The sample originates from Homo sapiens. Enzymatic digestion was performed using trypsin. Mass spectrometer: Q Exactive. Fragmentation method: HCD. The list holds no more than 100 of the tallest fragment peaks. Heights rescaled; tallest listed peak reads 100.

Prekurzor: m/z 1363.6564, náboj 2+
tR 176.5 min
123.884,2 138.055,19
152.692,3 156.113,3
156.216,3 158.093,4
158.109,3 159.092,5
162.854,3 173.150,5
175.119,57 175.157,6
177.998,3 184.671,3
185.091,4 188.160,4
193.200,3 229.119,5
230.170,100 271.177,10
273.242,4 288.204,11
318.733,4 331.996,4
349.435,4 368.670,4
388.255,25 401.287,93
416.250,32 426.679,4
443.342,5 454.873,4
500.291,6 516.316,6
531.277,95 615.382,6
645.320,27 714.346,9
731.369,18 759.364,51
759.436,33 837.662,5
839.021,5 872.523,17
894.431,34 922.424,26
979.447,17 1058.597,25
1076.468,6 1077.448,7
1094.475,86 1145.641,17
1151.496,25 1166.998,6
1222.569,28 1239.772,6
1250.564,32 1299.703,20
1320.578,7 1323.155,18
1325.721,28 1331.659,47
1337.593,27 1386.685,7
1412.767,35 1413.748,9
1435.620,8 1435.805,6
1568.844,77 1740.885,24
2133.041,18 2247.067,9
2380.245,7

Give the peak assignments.
158.093  y1-NH3
159.092  W immonium
175.119  y1
185.091  internal-SP
229.119  internal-DI
230.170  cleaved tag
271.177  y2-NH3
288.204  y2
388.255  a1
401.287  y3
416.250  b1
516.316  y4
531.277  b2
615.382  y5
645.320  b3
731.369  a4
759.364  b4
759.436  y7
872.523  y8
894.431  y17-NH3^2
922.424  b5
979.447  b6
1058.597  y9
1076.468  b7-H2O
1077.448  b7-NH3
1094.475  b7
1145.641  y10
1151.496  b8
1222.569  a9
1250.564  b9
1320.578  b10-NH3
1325.721  y12-CH4SO
1331.659  parent-CH4SO^2
1337.593  b10
1568.844  y15-CH4SO
1740.885  y17-CH4SO
2247.067  y21-CH4SO

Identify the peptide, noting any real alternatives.
(tmt)-WDNNYGDGVSPM(ox)SWIGSVDILR
Reliability: almost certain

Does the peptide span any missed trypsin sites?
It has none.

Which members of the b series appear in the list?
b1, b2, b3, b4, b5, b6, b7, b8, b9 and b10.

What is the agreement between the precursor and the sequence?
Calculation gives m/z 1363.6577, hence an error of -1.0 ppm.